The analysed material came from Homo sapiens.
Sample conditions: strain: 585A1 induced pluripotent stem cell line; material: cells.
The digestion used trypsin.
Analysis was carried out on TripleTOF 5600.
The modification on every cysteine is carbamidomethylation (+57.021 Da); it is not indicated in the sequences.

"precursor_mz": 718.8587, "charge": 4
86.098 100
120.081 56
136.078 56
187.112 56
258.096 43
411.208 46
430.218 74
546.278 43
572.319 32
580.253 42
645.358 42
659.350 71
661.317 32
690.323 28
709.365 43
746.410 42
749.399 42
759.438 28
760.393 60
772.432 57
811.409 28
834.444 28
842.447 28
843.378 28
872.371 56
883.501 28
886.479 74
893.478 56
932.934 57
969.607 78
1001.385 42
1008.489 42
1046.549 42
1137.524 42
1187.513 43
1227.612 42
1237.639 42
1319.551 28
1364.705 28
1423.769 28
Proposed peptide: DVSGVLFQYPDTEGKVEDFTELVER
Probability: 90%
Formula: C128H194N30O45; Theoretical neutral mass: 2871.3814 Da; Precursor mass error: +8.4 ppm; Intensity explained: 28%; Cleavages seen: 6 of 24; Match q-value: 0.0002
Identified fragments: imm(L/I) (86.10) | imm(F) (120.08) | imm(Y) (136.08) | y5 (645.36) | y6 (746.41) | y7 (893.48) | b17²⁺ (932.93) | y8 (1008.49) | y9 (1137.52) | y11 (1364.71)